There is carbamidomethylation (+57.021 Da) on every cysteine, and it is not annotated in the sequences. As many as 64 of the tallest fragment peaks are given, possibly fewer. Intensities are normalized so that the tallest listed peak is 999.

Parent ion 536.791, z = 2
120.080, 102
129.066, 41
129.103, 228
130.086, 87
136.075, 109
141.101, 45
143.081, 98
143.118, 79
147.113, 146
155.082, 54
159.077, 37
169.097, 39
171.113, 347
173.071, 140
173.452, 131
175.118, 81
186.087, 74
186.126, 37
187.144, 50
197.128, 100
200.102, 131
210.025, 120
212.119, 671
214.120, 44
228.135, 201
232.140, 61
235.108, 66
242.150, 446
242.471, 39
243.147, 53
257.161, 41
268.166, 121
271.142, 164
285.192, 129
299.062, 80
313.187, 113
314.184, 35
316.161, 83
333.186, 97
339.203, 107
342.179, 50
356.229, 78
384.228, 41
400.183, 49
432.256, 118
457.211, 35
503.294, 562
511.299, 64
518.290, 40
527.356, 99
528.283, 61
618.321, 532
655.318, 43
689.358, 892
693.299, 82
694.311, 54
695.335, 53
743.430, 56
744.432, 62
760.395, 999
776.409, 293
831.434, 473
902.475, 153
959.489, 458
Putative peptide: LGAAAADAVTGR [0.99]
Backbone bonds with an ion: 11 of 11
Protein: Serine/threonine-protein kinase WNK1 (WNK1, Q9H4A3)
Protein's organism: Homo sapiens
Observed mass: 1071.567 Da
Order not shown by the fragments: none
Peak labels: 129.066 (internal-GA); 143.081 (internal-AA); 143.118 (a2); 159.077 (internal-TG); 171.113 (b2); 175.118 (y1); 200.102 (internal-GAA); 214.120 (internal-AAA); 232.140 (y2); 242.150 (b3); 271.142 (internal-GAAA); 285.192 (a4); 313.187 (b4); 316.161 (y3-NH3); 333.186 (y3); 356.229 (a5); 384.228 (b5); 432.256 (y4); 503.294 (y5); 528.283 (parent-NH3++); 618.321 (y6); 689.358 (y7); 760.395 (y8); 831.434 (y9); 902.475 (y10); 959.489 (y11)

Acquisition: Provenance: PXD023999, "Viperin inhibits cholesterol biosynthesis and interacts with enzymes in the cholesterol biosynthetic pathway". Species sampled: Homo sapiens. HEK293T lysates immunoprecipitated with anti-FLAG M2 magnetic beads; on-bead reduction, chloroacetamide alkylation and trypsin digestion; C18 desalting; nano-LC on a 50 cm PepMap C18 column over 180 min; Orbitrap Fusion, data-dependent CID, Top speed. Conditions of this sample: strain: HEK293T; material: cells; genotype: 3x-FLAG-viperin overexpression; treatment: anti-FLAG pull-down; extract: anti-FLAG immunoprecipitation. Digest: trypsin. Acquisition details: instrument Orbitrap Fusion, fragmentation HCD.